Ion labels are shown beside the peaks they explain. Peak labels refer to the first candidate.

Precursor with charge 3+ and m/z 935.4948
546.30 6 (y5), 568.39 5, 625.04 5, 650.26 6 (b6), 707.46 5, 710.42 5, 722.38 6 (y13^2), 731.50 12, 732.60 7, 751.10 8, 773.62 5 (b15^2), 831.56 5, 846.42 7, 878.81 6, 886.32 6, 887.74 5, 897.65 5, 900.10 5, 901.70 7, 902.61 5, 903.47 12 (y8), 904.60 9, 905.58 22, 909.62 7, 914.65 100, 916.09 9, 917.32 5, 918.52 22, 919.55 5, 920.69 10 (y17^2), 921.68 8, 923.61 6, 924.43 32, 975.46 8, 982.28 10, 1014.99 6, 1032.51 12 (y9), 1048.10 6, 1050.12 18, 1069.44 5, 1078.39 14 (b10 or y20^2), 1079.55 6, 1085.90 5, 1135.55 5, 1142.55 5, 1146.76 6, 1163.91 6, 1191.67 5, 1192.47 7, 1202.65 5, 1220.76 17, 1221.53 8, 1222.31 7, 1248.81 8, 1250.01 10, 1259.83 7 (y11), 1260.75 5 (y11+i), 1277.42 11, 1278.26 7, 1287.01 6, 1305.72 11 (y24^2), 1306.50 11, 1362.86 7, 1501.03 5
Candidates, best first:
#1 GHLDNISNNLLIGAINIENGK[Carboxymethyl]ANSVR: 65%
#2 something unlisted: 35%
Measured neutral mass: 2803.463 Da

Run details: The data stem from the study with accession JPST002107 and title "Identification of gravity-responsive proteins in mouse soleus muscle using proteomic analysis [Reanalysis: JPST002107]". The sample analysed here came from Mus musculus. Enzymatic digestion was performed using trypsin. Instrument used: LTQ Orbitrap Elite. Fragmentation used: CID. Fragment tolerance: 0.5 m/z.